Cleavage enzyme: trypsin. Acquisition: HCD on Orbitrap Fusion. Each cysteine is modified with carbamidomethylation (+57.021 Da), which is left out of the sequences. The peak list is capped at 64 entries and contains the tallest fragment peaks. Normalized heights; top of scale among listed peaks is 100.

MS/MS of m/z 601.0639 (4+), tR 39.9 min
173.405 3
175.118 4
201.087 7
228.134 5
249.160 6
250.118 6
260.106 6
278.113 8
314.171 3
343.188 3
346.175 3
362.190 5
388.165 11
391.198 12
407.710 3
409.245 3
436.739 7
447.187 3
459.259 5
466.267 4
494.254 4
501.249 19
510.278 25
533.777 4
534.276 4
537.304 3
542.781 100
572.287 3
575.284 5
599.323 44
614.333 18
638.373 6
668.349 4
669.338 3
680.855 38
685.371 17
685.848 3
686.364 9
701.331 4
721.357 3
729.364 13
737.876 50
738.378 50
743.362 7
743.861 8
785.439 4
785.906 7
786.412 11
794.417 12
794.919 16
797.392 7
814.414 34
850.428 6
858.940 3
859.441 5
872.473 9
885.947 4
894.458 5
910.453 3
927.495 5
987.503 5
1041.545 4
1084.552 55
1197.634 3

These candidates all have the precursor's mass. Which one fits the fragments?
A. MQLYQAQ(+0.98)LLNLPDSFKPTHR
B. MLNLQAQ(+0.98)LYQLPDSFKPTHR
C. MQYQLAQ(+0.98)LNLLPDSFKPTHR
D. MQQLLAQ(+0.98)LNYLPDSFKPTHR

It is D, MQQLLAQ(+0.98)LNYLPDSFKPTHR. b and y ions with a match: 14 for A, 13 for B, 14 for C and 26 for D.

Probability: 99%
Ion assignments: y1 175.118, int(AQ(+0.98)) 201.087, int(LN) 228.134, int(NY-CO) 250.118, b2 260.106, int(NY) 278.113, int(LAQ(+0.98)) 314.171, y9+++ 362.190, b3 388.165, int(LNY) 391.198, y7++ 436.739, int(PDSF) 447.187, y8++ 494.254, b4 501.249, y4 510.278, y9-H2O++ 533.777, y9-H2O++ 13C 534.276, y9++ 542.781, int(PDSFK) 575.284, y10++ 599.323, b5 614.333, y5 638.373, b6-NH3 668.349, y11++ 680.855, b6 685.371, y12-NH3++ 729.364, y12++ 737.876, y12++ 13C 738.378, y6 785.439, y13-NH3++ 785.906, y13-NH3++ 13C 786.412, y13++ 794.417, y13++ 13C 794.919, b7-NH3 797.392, b7 814.414, y14-NH3++ 850.428, y14++ 858.940, y14++ 13C 859.441, y7 872.473, y15-NH3++ 885.947, y15++ 894.458, b8 927.495, y8 987.503, b9 1041.545, y9 1084.552, y10 1197.634